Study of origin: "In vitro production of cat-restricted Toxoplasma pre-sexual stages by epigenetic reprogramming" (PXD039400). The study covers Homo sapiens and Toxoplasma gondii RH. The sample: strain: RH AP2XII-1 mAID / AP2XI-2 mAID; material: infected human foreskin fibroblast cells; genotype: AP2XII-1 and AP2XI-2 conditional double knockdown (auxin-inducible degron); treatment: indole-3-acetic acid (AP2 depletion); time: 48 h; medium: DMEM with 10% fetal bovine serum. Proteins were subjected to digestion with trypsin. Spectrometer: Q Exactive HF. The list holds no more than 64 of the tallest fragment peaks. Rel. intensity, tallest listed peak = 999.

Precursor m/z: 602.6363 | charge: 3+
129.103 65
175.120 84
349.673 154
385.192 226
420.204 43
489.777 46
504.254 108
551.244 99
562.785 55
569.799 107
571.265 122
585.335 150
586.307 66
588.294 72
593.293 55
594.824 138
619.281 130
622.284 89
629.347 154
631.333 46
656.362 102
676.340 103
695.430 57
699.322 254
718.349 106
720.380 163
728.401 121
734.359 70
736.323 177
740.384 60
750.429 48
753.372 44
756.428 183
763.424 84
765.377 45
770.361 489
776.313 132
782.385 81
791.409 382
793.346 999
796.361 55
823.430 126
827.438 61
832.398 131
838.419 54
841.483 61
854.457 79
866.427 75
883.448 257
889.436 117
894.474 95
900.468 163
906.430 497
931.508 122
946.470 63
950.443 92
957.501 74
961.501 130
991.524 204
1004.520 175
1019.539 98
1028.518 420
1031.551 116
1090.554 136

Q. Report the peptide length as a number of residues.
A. 16 residues in total.

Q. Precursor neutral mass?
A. Computed: 1804.887 Da. Method: (m/z − 1.00728) × 3.

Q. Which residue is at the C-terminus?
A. Arginine (R)

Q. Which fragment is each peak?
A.
  175.12 y1 +R
  420.20 y3 +NM
  551.24 y4 +M
  622.28 y5 +A
  736.32 y6 +N
  793.35 y7 +G
  906.43 y8 +I
  1090.55 y10 +AL
  588.29 b5
  900.47 b8 +QAL
  776.31 y7-NH3
  782.39 y14-NH3^2
  571.27 b5-NH3
  699.32 b6-NH3
  349.67 b6-H2O^2
  770.36 b7-NH3
  385.19 b7-H2O^2
  883.45 b8-NH3

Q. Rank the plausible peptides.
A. QPPHQQALIGNAMNMR
Conf.: confident

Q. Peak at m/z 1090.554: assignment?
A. You are looking at y10 at m/z 1090.554, which corresponds to the last 10 residues (ALIGNAMNMR), charge 1+.